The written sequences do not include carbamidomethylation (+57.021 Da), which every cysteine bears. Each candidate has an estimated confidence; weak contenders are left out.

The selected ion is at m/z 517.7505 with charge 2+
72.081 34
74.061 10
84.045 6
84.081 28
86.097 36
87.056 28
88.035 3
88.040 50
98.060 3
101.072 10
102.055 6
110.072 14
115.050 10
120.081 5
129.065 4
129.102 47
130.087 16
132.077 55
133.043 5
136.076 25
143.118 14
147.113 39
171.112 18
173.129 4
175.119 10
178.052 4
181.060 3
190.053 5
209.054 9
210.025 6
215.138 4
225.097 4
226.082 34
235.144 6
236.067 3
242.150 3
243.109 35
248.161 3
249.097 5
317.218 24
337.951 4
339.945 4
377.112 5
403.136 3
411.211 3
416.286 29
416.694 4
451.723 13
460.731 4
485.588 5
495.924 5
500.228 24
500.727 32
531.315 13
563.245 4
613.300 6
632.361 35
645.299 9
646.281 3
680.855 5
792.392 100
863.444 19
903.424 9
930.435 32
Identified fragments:
- immonium V, 72.081
- immonium T, 74.061
- immonium Q-NH3, 84.045
- immonium K-NH3, 84.081
- immonium L/I, 86.097
- a1, 87.056
- immonium D, 88.040
- immonium Q, 101.072
- y1-H2O, 129.102
- y1-NH3, 130.087
- immonium C(cam), 133.043
- int. GI-CO, 143.118
- y1, 147.113
- int. GI, 171.112
- b2-H2O, 225.097
- b2-NH3, 226.082
- b2, 243.109
- y3, 317.218
- int. CTD, 377.112
- b3, 403.136
- y4, 416.286
- y8-H2O++, 451.723
- y8++, 460.731
- y5, 531.315
- y6, 632.361
- y7, 792.392
- y8-NH3, 903.424
Best match: NQCTDVGIK
Assignment confidence: near certain, 99%
Precursor error: +0.2 ppm
Matched intensity: 65%
Taxon: Homo sapiens
Observed mass: 1033.486 Da

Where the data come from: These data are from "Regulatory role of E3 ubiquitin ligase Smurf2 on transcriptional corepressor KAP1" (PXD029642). The sample was prepared from Homo sapiens. Sample details: strain: HEK293T; material: cells; genotype: FLAG-KAP1 overexpression. Proteins were proteolysed with trypsin. Instrument: Q Exactive; fragmentation: HCD.